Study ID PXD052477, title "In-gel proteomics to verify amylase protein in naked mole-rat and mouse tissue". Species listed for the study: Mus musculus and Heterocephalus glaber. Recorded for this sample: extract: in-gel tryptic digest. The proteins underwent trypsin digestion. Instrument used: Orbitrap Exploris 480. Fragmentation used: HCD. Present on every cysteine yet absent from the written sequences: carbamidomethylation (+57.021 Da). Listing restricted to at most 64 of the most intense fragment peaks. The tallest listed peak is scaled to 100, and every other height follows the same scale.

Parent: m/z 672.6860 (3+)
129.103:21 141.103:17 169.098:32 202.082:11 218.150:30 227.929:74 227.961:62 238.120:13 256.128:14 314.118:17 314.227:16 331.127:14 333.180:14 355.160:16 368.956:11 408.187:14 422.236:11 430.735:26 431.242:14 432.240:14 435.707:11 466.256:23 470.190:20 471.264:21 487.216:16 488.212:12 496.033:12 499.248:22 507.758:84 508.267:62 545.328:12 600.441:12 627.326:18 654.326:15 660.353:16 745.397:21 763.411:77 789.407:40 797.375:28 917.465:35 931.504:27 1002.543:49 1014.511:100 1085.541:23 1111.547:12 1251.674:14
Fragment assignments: y1-H2O = 129.103, int AP-CO = 141.103, int AP = 169.098, y2 = 218.150, int PSA-H2O = 238.120, int PSA = 256.128, y3 = 333.180, int PQE = 355.160, b8(2+) = 430.735, y4 = 432.240, b9(2+) = 466.256, int PQED = 470.190, y9-NH3(2+) = 499.248, y9(2+) = 507.758, y5 = 545.328, y12(2+) = 627.326, y13-NH3(2+) = 654.326, y6 = 660.353, b7-H2O = 745.397, b7 = 763.411, y7 = 789.407, y8 = 917.465, b9 = 931.504, b10 = 1002.543, y9 = 1014.511, y10 = 1085.541
Likeliest peptide: KHELPSAPAAPQEDLVDAK - 99%
Molecular formula: C88H142N24O30
Theoretical neutral mass: 2015.0324 Da
Precursor mass error: +1.9 ppm
Share of listed intensity explained: 64%
Backbone bonds with an ion: 11 of 18
Protein match: Complement factor I (CFI, A0A0P6JB64)
Taxon: Heterocephalus glaber